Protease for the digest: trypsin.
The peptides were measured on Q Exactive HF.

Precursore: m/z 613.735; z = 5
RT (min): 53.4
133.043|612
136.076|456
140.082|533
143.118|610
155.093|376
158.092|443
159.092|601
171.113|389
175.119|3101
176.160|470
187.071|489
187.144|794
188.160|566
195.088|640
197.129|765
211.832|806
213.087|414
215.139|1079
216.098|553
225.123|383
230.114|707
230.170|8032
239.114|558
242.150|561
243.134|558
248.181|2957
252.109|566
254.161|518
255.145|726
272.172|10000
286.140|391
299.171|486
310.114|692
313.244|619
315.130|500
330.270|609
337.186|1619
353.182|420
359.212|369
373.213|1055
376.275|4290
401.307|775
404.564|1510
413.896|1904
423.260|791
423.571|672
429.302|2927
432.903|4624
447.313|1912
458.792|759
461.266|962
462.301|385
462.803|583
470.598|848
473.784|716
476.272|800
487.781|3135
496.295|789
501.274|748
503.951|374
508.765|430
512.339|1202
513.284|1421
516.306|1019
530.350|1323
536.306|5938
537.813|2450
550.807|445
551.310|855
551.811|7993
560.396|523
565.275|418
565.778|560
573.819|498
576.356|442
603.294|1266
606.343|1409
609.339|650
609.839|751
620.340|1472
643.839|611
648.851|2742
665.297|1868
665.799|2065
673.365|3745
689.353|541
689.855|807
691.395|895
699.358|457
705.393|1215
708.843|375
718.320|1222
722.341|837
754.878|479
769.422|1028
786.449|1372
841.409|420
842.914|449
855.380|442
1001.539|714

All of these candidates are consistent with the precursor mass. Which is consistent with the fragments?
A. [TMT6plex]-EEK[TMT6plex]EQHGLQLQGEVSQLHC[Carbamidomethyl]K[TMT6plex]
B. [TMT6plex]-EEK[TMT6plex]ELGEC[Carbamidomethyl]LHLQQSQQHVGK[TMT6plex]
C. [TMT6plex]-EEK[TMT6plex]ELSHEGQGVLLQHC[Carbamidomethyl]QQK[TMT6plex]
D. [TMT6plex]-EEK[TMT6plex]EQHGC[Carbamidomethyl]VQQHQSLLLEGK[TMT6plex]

[TMT6plex]-EEK[TMT6plex]EQHGLQLQGEVSQLHC[Carbamidomethyl]K[TMT6plex], choice A. Series b and y, matched ions: 22 for A, 7 for B, 5 for C and 13 for D.

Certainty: 99%
Fragment matches:
- y1, 376.275
- y2, 536.306
- y3, 673.365
- y3^2, 337.186
- y3^3, 225.123
- y4, 786.449
- y6, 1001.539
- y6^2, 501.274
- y7^2, 550.807
- y9^2, 643.839
- b1, 359.212
- b3^2, 423.260
- b4^2, 487.781
- b5^2, 551.811
- b6^2, 620.340
- b6^3, 413.896
- b7^2, 648.851
- b7^3, 432.903
- b8^2, 705.393
- b8^3, 470.598
- b9^2, 769.422
- b9^3, 513.284
- y10-17^2, 699.358
- internal GEV, 286.140
- internal GLQ, 299.171
- internal QGE, 315.130
- immonium C(cam), 133.043
- whole tag, 230.170